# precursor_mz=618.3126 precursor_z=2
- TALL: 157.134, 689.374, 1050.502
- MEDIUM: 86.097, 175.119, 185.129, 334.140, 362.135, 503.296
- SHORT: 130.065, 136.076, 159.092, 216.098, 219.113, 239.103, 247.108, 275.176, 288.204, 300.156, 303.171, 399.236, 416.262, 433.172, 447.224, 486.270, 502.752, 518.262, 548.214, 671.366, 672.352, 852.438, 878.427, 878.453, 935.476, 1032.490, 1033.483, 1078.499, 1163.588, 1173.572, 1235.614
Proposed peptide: no peptide assigned

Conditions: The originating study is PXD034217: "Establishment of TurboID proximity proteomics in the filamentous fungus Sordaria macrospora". This one is from Sordaria macrospora. Sample conditions: material: mycelium; medium: Sordaria Westergaard's medium with 50 nM biotin and 40 mg/L arginine; time: 4 days growth; treatment: biotin boost 10 µM, 30 min; extract: biotin affinity purification (Strep-Tactin). Protease used: trypsin. Mass spectrometer used: Q Exactive HF. Multiply charged fragments may be listed at their singly charged m/z, since the data were charge-deconvoluted.